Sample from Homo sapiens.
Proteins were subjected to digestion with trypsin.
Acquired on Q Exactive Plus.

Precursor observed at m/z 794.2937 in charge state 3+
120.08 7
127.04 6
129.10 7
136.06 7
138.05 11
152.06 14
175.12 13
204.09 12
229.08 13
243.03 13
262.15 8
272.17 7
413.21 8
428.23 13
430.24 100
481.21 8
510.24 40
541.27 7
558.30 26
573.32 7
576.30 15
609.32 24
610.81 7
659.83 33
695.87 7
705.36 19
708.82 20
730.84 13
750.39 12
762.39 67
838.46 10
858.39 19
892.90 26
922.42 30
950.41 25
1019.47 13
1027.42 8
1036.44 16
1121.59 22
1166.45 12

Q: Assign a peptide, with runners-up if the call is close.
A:
  [Acetyl]-ADGDS[Phospho]GS[Phospho]ERGGGGGPC[Carbamidomethyl]GFQPASR - 99%

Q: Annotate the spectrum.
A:
mz,ion
430.24,y4
762.39,y7
510.24,y9^2
922.42,y8
558.30,y5
858.39,y18-98^2
705.36,y6
175.12,y1
1019.47,y9
229.08,b2
730.84,y15^2
413.21,y4-17
262.15,y2
120.08,Imm-F
541.27,y5-17

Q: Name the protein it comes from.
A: Transcriptional regulator protein Pur-beta (PURB, Q96QR8), residues 2 to 24.

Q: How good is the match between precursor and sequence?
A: The m/z calculates to 794.2932, so the error is +0.7 ppm.

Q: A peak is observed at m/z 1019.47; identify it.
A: m/z 1019.47 corresponds to y9, i.e. the last 9 residues (PCGFQPASR), charge 1+.